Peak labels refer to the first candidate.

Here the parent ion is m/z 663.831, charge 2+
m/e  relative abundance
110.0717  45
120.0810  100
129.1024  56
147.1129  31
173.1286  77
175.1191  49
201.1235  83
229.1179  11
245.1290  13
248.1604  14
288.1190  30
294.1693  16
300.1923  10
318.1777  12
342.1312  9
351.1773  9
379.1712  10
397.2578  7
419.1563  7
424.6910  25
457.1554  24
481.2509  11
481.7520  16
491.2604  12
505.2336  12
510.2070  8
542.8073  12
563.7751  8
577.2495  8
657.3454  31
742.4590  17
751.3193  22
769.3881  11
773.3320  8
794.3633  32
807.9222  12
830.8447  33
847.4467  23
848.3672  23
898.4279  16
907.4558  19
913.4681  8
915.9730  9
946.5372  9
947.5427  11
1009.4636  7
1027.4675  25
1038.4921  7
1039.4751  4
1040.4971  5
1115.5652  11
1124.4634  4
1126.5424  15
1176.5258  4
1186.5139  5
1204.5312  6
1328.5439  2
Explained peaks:
- y1 +K, 147.1129
- y3 +HL, 397.2578
- y6 +EDQ, 769.3881
- y7 +E, 898.4279
- y8 +E, 1027.4675
- y9 +V, 1126.5424
- y9++, 563.7751
- b2 +SL, 201.1235
- b3 +V, 300.1923
- y1-H2O, 129.1024
- y8-H2O, 1009.4636
- y8-H2O++, 505.2336
- a2, 173.1286
- Imm-H, 110.0717
Likeliest peptide: SLVEEEDQHLK (99%)
Elemental formula: C56H91N15O22; Theoretical neutral mass: 1325.6463 Da; Backbone bonds with an ion: 6 of 10; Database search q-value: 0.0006; Protein's organism: Mus musculus; Neutral mass: 1325.647 Da; Residues the ladder does not order: S1-L2, E6-Q8, H9-L10
Further peaks fit a co-eluting peptide: TGEMLTSDSASAR [z=2] - y1 175.1191, b3 288.1190, y5 491.2604, y8 794.3633, y9 907.4558, y10 1038.4921

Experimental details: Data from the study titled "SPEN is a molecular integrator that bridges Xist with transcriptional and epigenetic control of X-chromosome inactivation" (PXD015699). Species of origin: Mus musculus. Conditions of this sample: material: nuclear extract; extract: GFP-trap immunoprecipitate. The digestion used trypsin. Spectra were recorded on Q Exactive HF-X using HCD fragmentation.